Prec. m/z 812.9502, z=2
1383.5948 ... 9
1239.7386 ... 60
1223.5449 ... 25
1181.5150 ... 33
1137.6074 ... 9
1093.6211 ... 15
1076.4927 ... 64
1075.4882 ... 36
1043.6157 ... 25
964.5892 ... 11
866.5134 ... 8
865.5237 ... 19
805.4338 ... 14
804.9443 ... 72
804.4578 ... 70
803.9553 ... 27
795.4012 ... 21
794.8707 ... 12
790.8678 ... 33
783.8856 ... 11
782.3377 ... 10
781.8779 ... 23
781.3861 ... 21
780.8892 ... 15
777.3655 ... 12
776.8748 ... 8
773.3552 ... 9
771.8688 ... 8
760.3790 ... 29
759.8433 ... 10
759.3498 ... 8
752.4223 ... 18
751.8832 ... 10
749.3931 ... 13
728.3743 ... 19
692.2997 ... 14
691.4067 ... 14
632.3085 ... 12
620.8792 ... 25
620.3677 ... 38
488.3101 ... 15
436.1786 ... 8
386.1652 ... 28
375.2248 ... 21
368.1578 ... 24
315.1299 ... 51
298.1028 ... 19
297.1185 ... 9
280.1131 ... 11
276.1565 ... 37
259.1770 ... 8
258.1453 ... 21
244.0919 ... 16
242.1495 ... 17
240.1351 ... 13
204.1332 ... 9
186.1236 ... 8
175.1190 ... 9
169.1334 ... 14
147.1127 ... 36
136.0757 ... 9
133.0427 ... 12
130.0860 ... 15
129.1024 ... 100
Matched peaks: 147.1127 = y1 +K, 276.1565 = y2 +E, 375.2248 = y3 +V, 488.3101 = y4 +I, 1043.6157 = y9, 1239.7386 = y11 +PV, 620.3677 = y11^2, 691.4067 = y13^2 +AA, 244.0919 = b2 +QD, 315.1299 = b3 +A, 386.1652 = b4 +A, 1137.6074 = b11, 129.1024 = y1-18, 130.0860 = y1-17, 258.1453 = y2-18, 297.1185 = b3-18, 298.1028 = b3-17, 368.1578 = b4-18, 749.3931 = b8-18, 803.9553 = parent-18^2, 240.1351 = int. AAP
Peptide call: QDAAPVGKEQIIVEK - 99%
Mods: none; Calculated monoisotopic mass: 1623.8832 Da; Bond coverage: 8 of 14; Precursor neutral mass: 1623.886 Da

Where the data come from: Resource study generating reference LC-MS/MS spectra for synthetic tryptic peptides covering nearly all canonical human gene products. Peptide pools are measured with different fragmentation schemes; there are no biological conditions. Recorded for this sample: run type: standard. The data were collected using HCD fragmentation. Origin: chemical peptide synthesis.